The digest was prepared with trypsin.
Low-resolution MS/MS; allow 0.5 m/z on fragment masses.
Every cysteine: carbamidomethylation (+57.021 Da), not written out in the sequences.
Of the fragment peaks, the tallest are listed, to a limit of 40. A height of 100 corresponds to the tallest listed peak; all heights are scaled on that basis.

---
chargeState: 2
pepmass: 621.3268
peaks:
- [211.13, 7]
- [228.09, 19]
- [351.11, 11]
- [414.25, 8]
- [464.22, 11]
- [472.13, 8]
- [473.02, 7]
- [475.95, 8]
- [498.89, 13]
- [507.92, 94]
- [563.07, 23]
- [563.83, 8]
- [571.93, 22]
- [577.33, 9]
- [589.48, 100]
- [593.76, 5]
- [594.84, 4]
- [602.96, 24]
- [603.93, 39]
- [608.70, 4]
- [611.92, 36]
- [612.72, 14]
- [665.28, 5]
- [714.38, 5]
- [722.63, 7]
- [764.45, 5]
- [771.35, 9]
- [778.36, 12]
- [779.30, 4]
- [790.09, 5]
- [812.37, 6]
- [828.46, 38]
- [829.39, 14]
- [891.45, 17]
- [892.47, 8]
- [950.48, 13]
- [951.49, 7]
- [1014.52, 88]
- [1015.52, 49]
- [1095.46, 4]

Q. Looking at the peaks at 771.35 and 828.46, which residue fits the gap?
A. The spacing comes out at 57.11. That corresponds to glycine (G), residue mass 57.02.

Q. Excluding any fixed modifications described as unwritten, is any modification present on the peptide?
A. Yes, the peptide carries oxidation on M10.

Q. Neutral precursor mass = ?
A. Using (m/z − 1.00728) × 2, the mass is 1240.639 Da.

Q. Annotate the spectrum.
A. 351.11 -> y3 +GM[Oxidation]K, 464.22 -> y4 +L, 577.33 -> y5 +I, 714.38 -> y6 +H, 771.35 -> y7 +G, 828.46 -> y8 +G, 1014.52 -> y9 +W, 507.92 -> y9++, 571.93 -> y10++ +Q, 228.09 -> b2 +VQ, 414.25 -> b3 +W, 665.28 -> b6 +GGH, 778.36 -> b7 +I, 891.45 -> b8 +L, 1095.46 -> b10 +GM[Oxidation], 211.13 -> b2-NH3, 611.92 -> precursor-H2O++, 779.30 -> b7 iso1, 829.39 -> y8 iso1, 892.47 -> b8 iso1, 1015.52 -> y9 iso1

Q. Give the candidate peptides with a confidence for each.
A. VQWGGHILGM[Oxidation]K
Reliability: 99%